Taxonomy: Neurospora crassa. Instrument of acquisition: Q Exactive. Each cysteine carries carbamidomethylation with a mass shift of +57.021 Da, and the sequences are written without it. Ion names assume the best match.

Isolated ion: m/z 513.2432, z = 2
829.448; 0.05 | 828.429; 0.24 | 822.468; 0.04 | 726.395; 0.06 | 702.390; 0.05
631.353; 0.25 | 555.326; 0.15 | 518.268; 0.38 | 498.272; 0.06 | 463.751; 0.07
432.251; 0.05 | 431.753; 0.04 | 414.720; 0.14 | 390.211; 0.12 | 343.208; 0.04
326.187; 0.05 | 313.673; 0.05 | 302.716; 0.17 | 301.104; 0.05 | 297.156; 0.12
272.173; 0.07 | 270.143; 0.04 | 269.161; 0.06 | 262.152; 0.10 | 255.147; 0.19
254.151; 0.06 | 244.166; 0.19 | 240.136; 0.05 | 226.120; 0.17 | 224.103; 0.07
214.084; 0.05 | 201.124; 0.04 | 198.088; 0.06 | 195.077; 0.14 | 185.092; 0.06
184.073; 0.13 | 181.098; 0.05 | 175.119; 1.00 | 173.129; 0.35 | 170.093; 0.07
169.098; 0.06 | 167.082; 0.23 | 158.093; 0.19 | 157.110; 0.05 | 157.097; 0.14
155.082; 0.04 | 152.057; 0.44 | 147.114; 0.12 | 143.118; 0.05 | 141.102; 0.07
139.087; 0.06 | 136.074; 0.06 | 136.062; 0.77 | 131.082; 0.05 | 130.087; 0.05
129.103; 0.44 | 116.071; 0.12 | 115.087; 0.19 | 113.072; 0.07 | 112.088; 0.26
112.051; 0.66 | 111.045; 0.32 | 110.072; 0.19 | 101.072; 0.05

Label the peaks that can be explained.
101.072: immonium Q; 112.088: immonium R-NH3; 129.103: a2; 139.087: b2-H2O; 157.097: b2; 157.110: y1-H2O; 158.093: y1-NH3; 175.119: y1; 226.120: b3-H3PO4; 262.152: y2; 297.156: b4-H3PO4; 390.211: y3; 414.720: y8-H3PO4++; 518.268: y4; 631.353: y5; 702.390: y6; 828.429: y8-H3PO4

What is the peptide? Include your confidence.
1. VGS[Phospho]AIQQSR (99%)

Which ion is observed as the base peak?
m/z 175.119 corresponds to y1, i.e. the last residue (R), charge 1+.

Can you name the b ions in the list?
b2.

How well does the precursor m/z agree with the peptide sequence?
+1.5 ppm, based on a calculated m/z of 513.2424.